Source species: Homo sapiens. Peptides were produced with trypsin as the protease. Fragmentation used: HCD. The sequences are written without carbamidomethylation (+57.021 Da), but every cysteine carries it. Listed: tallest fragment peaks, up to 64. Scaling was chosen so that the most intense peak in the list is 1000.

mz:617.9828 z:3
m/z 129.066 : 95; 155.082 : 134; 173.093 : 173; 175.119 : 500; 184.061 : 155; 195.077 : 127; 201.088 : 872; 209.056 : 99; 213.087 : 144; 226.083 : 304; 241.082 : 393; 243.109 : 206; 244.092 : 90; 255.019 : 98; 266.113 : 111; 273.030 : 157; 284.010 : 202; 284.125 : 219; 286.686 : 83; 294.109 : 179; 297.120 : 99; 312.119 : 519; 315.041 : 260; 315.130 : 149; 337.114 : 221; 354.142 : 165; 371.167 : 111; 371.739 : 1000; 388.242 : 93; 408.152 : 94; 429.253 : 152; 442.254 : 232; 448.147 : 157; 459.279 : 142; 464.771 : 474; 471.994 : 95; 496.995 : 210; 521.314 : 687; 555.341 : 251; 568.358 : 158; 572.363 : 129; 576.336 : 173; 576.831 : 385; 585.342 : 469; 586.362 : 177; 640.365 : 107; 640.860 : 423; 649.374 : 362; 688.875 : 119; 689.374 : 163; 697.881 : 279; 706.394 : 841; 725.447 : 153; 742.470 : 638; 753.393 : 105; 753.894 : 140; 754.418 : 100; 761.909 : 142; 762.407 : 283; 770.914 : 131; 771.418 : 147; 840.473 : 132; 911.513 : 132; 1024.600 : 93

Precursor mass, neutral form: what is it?
1850.927 Da, calculated as (m/z − 1.00728) × 3.

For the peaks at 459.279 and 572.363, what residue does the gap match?
Peak-to-peak difference 113.084; matches leucine or isoleucine (L/I), residue mass 113.084.

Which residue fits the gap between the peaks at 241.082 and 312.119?
For a gap of 71.037, the match is alanine (A), with residue mass 71.037.

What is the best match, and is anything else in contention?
{"[Gln->pyro-Glu]-QEAENQQLADAVLAGRR": "99%"}

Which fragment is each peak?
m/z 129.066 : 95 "int. AG"; 155.082 : 134 "?"; 173.093 : 173 "int. EA-CO"; 175.119 : 500 "y1"; 184.061 : 155 "?"; 195.077 : 127 "?"; 201.088 : 872 "int. EA"; 209.056 : 99 "?"; 213.087 : 144 "a2"; 226.083 : 304 "int. EN-H2O"; 241.082 : 393 "b2"; 243.109 : 206 "int. NQ"; 244.092 : 90 "int. EN"; 255.019 : 98 "?"; 266.113 : 111 "?"; 273.030 : 157 "?"; 284.010 : 202 "?"; 284.125 : 219 "a3"; 286.686 : 83 "y5^2"; 294.109 : 179 "b3-H2O"; 297.120 : 99 "int. AEN-H2O"; 312.119 : 519 "b3"; 315.041 : 260 "?"; 315.130 : 149 "int. AEN"; 337.114 : 221 "?"; 354.142 : 165 "?"; 371.167 : 111 "int. NQQ"; 371.739 : 1000 "y7^2"; 388.242 : 93 "y3"; 408.152 : 94 "?"; 429.253 : 152 "y8^2"; 442.254 : 232 "y4-NH3"; 448.147 : 157 "?"; 459.279 : 142 "y4"; 464.771 : 474 "y9^2"; 471.994 : 95 "?"; 496.995 : 210 "?"; 521.314 : 687 "y10^2"; 555.341 : 251 "y5-NH3"; 568.358 : 158 "?"; 572.363 : 129 "y5"; 576.336 : 173 "y11-H2O^2"; 576.831 : 385 "y11-NH3^2"; 585.342 : 469 "y11^2"; 586.362 : 177 "?"; 640.365 : 107 "y12-H2O^2"; 640.860 : 423 "y12-NH3^2"; 649.374 : 362 "y12^2"; 688.875 : 119 "?"; 689.374 : 163 "?"; 697.881 : 279 "y13-NH3^2"; 706.394 : 841 "y13^2"; 725.447 : 153 "y7-NH3"; 742.470 : 638 "y7"; 753.393 : 105 "?"; 753.894 : 140 "?"; 754.418 : 100 "?"; 761.909 : 142 "y14-H2O^2"; 762.407 : 283 "y14-NH3^2"; 770.914 : 131 "y14^2"; 771.418 : 147 "y14^2 isotope"; 840.473 : 132 "y8-NH3"; 911.513 : 132 "y9-NH3"; 1024.600 : 93 "y10-NH3"

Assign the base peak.
m/z 371.739 is labelled y7^2, which refers to the last 7 residues (AVLAGRR), charge 2+.

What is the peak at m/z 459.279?
m/z 459.279 is identified as y4, representing the last 4 residues (AGRR), charge 1+.

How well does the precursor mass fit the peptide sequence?
The m/z should be 617.9818 in theory, so the error is +1.7 ppm.

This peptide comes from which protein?
Polyamine-modulated factor 1 (PMF1, Q6P1K2), residues 155 to 171.